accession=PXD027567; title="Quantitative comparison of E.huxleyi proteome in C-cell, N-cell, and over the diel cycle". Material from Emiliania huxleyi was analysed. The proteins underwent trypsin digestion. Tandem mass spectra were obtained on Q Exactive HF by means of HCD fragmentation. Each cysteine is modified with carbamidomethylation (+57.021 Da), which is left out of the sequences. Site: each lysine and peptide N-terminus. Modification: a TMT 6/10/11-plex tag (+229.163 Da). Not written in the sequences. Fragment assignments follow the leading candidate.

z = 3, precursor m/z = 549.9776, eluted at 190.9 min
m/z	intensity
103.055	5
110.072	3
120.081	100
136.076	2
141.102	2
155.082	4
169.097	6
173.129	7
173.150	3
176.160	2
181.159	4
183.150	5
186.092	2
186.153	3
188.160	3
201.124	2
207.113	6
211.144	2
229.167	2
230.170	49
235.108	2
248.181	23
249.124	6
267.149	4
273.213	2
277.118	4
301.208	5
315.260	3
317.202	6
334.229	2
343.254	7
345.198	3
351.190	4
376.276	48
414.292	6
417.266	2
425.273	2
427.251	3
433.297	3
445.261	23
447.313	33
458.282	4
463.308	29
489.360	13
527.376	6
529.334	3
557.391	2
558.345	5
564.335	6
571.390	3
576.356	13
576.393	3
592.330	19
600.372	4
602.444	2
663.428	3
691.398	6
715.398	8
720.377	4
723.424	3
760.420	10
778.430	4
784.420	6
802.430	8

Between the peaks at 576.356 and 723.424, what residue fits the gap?
Spacing 147.068 -> phenylalanine (F), residue mass 147.068.

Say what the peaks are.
[(376.276, "y1"), (447.313, "y2"), (576.356, "y3"), (723.424, "y4"), (317.202, "b1"), (445.261, "b2"), (592.330, "b3"), (691.398, "b4"), (778.430, "b5"), (558.345, "y3-H2O"), (427.251, "b2-H2O"), (760.420, "b5-H2O"), (417.266, "a2"), (564.335, "a3"), (207.113, "int SF-CO"), (235.108, "int SF"), (249.124, "int FE-CO"), (277.118, "int FE"), (120.081, "imm(F)"), (230.170, "intact tag")]

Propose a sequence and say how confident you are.
SQFVSFFEAK (prob. 99%)
Probable co-eluting peptide: LWADSIASISK (3+), giving y2 463.308, b2 529.334, y3 576.393, b3 600.372, y4 663.428, b4 715.398, b5 802.430